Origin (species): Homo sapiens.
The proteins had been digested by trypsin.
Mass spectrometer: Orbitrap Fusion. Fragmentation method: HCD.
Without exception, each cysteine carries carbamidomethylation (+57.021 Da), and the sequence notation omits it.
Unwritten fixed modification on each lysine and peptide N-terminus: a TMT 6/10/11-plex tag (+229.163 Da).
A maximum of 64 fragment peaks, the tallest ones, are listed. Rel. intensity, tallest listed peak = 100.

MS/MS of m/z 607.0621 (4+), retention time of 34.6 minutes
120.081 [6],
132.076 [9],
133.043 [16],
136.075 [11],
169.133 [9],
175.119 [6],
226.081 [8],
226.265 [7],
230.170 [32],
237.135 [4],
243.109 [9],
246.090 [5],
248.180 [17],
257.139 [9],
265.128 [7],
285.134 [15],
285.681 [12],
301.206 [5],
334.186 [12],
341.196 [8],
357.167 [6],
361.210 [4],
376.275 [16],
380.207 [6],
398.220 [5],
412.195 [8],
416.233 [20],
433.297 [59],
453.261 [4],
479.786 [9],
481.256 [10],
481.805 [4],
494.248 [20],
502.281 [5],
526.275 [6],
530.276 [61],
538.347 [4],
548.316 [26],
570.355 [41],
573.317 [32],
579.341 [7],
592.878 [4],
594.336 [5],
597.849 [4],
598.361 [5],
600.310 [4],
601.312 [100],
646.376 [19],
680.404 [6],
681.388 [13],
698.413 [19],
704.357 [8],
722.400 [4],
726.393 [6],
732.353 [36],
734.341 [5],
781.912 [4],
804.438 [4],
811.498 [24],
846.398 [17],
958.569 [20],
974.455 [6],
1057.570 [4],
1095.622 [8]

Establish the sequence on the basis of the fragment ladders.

The uncharged mass of the precursor at m/z 607.0621 (4+) is 2424.219 Da.

y series, reading in from the C-terminus, initial value water plus a proton (19.018):
y1 376.275: +357.257 = K(+229.16)
y2 433.297: +57.022 = G
y3 570.355: +137.058 = H
y4 698.413: +128.058 = Q
y5 811.498: +113.085 = L/I
y6 958.569: +147.071 = F
y7 1095.622: +137.053 = H
Gap between the last y ion and the whole peptide (MH+): 1329.60 = a gap of unknown composition

Reading the b ions from the N-terminus, with a proton (1.007) as the start:
b1 301.206: +300.199 = A with the terminal +229.16
b2 416.233: +115.027 = D
b3 530.276: +114.043 = N
b4 601.312: +71.036 = A
b5 732.353: +131.041 = M
b6 846.398: +114.045 = N
b7 974.455: +128.057 = Q

Across the two ladders, b 974.455 to the complement of y 1095.622: 356.16 = a gap of unknown composition

These singly charged ions give only part of the sequence: ADNAMNQ(356.16 Da)HFLQHGK. Mass does not tell L from I, so L stands for either.

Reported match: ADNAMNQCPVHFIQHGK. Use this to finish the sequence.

356.16 Da is C(cam)PV, whose residues add up to 356.152.
The whole peptide comes to 2424.220 Da, against 2424.219 measured.

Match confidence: 99%
Labelled peaks: 601.312 b4; 530.276 b3; 433.297 y2; 570.355 y3; 732.353 b5; 573.317 a4; 230.170 cleaved tag; 548.316 y7²⁺; 811.498 y5; 416.233 b2; 958.569 y6; 698.413 y4; 646.376 y9²⁺; 846.398 b6; 133.043 imm C(cam); 376.275 y1; 285.134 internal HF; 681.388 y4-NH3; 334.186 internal PVH; 285.681 y3²⁺; 481.256 internal PVHF; 243.109 internal NQ; 257.139 internal HF-CO; 479.786 y6²⁺; 704.357 a5; 341.196 y4-NH3²⁺; 1095.622 y7; 120.081 imm F; 680.404 y4-H2O; 974.455 b7; 526.275 internal HFIQ; 726.393 y10²⁺; 502.281 a3; 594.336 internal PVHFI; 301.206 b1; 246.090 internal MN; 734.341 b11²⁺; 398.220 b2-H2O; 722.400 internal PVHFIQ; 237.135 internal VH; 597.849 y8²⁺; 781.912 y11-NH3²⁺